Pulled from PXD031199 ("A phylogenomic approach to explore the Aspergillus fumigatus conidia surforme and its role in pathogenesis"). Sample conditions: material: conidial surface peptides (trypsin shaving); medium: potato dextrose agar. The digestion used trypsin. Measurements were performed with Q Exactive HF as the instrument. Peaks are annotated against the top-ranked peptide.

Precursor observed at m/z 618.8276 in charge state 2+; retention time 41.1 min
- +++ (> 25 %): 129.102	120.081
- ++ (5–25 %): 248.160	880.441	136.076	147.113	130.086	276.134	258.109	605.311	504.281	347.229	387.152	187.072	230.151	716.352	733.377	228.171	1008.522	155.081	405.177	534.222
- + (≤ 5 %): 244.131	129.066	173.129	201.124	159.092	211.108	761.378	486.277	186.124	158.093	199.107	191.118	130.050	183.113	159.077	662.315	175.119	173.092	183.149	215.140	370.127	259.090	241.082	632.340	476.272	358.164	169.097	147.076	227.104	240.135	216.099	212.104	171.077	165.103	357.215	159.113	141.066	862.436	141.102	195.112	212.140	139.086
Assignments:
y_1 +K	147.113
y_2 +T	248.160
y_3 +V	347.229
y_4 +E	476.272
y_5 +E	605.311
y_6 +Q	733.377
y_7 +F	880.441
b_1 +(+42.01)-S	130.050
b_3 +VK	357.215
b_4 +F	504.281
b_5 +Q	632.340
b_6 +E	761.378
y_1-18	129.102
y_1-17	130.086
y_2-18	230.151
y_6-17	716.352
y_7-18	862.436
b_2-18	211.108
a_2	201.124
internal QEE	387.152
internal FQE	405.177
internal FQEE	534.222
imm F	120.081
Rank 1: (+42.01)-SVKFQEEVTK 0.99
Chemical formula: C55H89N13O19 | Mass error: +0.7 ppm | Cleavages seen: 8 of 9 | Neutral mass: 1235.641 Da